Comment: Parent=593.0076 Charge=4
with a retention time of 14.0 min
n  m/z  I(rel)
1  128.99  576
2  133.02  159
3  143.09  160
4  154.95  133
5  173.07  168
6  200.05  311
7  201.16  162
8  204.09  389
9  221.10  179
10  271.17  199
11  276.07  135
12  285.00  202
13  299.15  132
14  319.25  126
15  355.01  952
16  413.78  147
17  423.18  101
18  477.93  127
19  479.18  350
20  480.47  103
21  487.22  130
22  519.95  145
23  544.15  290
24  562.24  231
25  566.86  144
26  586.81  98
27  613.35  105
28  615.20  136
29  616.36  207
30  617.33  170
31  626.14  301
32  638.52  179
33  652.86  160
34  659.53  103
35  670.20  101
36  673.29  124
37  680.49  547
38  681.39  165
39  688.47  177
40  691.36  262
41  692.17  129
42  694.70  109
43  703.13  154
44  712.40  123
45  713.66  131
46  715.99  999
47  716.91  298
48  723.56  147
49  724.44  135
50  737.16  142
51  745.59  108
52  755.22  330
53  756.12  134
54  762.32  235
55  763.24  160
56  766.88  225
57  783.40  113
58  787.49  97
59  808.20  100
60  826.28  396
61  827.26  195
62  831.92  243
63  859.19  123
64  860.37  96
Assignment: AGAVC[+57.0215]RPAKDEC[+57.0215]DLAEM[+15.9949]C[+57.0215]DGK
Match probability: 0.99
Mods: carbamidomethylation on C5, carbamidomethylation on C12, oxidation on M17 and carbamidomethylation on C18 | Formula: C92H153N29O36S4 | Theoretical neutral mass: 2367.9916 Da | Mass error: +4.1 ppm | Share of listed intensity explained: 37% | Cleavages seen: 13 of 20 | Organism: Sus scrofa | Stretches of unproven order: A1-G2, C5-R6, K9-D13, G20-K21
Peak annotations:
b13 2+ 715.99
b2 128.99
y7 826.28
y2 204.09
y4 479.18
y6 755.22
b3 200.05
y5 626.14
a4 271.17
y7 iso1 827.26
y7 2+ 413.78
b6 615.20
y6 iso1 756.12
b4 299.15
y3 319.25
b7 712.40
b8 783.40

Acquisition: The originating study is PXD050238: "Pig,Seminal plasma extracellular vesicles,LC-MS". Derived from Sus scrofa domesticus. Protease for the digest: trypsin. Run on Orbitrap Fusion, fragmented with HCD. Fragment m/z values are accurate only to about 0.5.